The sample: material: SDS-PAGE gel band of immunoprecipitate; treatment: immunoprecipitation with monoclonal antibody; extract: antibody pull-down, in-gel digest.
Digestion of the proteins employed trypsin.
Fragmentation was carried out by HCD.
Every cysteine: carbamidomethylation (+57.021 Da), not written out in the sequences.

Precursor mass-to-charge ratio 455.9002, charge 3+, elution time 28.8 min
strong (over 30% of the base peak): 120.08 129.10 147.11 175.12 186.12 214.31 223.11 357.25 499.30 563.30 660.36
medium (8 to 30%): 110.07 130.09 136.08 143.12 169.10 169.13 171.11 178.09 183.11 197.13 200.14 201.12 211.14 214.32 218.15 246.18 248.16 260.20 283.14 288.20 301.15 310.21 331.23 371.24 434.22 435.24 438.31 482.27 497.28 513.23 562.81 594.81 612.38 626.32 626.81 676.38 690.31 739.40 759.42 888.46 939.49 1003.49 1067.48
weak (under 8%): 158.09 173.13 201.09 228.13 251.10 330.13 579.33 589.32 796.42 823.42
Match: IGKDEM(ox)LQM(ox)IR (prob. 50%); LGKDEM(ox)LQM(ox)IR (prob. 50%)
The sequence fits with Ile and with Leu.
Peak annotations, taking the likeliest candidate: 143.12 (a2) | 158.09 (y1-NH3) | 171.11 (b2) | 175.12 (y1) | 288.20 (y2) | 371.24 (y3-CH4SO) | 435.24 (y3) | 499.30 (y4-CH4SO) | 563.30 (y4) | 594.81 (y10-CH4SO++) | 612.38 (y5-CH4SO) | 626.32 (b6-CH4SO) | 626.81 (y10++) | 676.38 (y5) | 690.31 (b6) | 739.40 (b7-CH4SO) | 759.42 (y6-CH4SO) | 823.42 (y6) | 888.46 (y7-CH4SO) | 1003.49 (y8-CH4SO) | 1067.48 (y8)